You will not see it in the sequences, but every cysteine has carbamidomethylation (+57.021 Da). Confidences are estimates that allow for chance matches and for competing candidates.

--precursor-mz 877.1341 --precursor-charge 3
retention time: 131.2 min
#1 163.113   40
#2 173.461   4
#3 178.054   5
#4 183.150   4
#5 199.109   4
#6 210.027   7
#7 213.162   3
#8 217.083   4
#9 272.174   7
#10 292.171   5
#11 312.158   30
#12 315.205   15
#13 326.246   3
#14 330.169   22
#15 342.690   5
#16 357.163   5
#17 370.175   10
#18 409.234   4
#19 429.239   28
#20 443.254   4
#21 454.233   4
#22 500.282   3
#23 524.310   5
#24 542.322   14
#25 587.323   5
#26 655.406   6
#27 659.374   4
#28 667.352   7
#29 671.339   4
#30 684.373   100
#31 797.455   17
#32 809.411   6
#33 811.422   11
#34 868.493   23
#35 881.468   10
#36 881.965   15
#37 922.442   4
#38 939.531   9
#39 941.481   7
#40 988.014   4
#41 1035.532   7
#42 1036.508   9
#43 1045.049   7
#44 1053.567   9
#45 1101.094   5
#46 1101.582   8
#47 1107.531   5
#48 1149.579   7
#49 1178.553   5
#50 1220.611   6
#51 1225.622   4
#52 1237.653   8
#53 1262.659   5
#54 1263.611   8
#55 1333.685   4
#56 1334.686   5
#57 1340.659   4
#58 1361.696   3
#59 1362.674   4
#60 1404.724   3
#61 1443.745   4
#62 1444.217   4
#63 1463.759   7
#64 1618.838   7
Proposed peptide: DTIVLLCK[Crotonyl]PEPELNAAIPSANPAK
ID confidence: 75%
Other candidates: other - 25%
Precursor neutral mass: 2628.380 Da
Peaks accounted for: 315.21 y3 +PAK, 500.28 y5 +AN, 587.32 y6 +S, 684.37 y7 +P, 342.69 y7++, 797.46 y8 +I, 868.49 y9 +A, 939.53 y10 +A, 1053.57 y11 +N, 1618.84 y16, 988.01 y18++ +CK[Crotonyl], 217.08 b2 +DT, 330.17 b3 +I, 429.24 b4 +V, 542.32 b5 +L, 655.41 b6 +L, 1237.65 b10, 1463.76 b12 +PE, 881.47 b15++ +LNA, 1101.09 b20++, 667.35 y7-NH3, 1035.53 y19-H2O++, 312.16 b3-H2O, 524.31 b5-H2O, 1220.61 b10-NH3, 1149.58 b21-NH3++, 213.16 IV internal, 326.25 IVL internal, 357.16 CK[Crotonyl] internal, 370.18 PSAN internal, 454.23 PELN internal, 881.97 b15++ isotope

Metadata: Organism: Homo sapiens. Sample conditions: strain: Huh7.5; material: hepatoma cells; treatment: transfected with eYFP-ATZ; extract: GFP-Trap pull-down of eYFP-ATZ. The protein sample was treated with trypsin for digestion. Spectra were acquired by HCD fragmentation.